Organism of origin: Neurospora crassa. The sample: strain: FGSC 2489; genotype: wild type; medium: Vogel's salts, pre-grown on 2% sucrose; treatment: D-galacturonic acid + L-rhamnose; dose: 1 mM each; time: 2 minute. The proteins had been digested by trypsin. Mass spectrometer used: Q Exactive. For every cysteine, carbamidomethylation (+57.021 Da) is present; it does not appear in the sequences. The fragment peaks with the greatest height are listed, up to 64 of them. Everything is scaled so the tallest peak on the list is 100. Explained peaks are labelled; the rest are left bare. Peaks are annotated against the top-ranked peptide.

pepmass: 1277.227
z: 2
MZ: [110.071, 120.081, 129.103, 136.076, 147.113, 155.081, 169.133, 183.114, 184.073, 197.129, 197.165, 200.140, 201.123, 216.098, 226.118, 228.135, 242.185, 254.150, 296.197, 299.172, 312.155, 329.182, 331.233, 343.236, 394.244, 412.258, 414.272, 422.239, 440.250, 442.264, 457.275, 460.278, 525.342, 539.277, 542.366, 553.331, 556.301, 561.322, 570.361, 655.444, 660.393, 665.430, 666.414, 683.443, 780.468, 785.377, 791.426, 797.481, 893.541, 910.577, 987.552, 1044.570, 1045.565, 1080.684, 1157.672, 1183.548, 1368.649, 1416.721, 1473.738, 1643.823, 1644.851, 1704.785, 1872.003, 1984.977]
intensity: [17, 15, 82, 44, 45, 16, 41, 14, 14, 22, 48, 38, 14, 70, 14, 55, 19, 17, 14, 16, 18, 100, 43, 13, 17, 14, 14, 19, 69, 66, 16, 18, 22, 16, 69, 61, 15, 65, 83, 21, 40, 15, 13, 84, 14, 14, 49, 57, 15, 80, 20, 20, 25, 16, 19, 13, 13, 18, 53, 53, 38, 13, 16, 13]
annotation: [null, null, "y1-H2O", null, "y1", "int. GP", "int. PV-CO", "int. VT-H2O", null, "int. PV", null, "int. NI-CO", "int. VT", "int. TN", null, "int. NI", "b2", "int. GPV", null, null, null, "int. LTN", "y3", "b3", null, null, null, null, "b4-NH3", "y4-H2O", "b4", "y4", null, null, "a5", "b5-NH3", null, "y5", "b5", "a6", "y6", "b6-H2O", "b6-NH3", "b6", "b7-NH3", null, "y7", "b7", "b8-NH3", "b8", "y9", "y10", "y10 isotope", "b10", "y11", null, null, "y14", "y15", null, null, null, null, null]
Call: KLTNIINIGIGGSDLGPVMVTEALK - 0.99
PTMs: none
Molecular formula: C113H197N29O35S
Monoisotopic mass: 2552.4248 Da
Intensity explained: 76%
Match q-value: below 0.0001
Protein: Glucose-6-phosphate isomerase (pgi-1, Q7S986)
Residues: 160-184
Organism: Neurospora crassa
Neutral mass: 2552.439 Da
Order taken from the database: K1-L2, G9-I10, G12-D14, P17-V18, A23-L24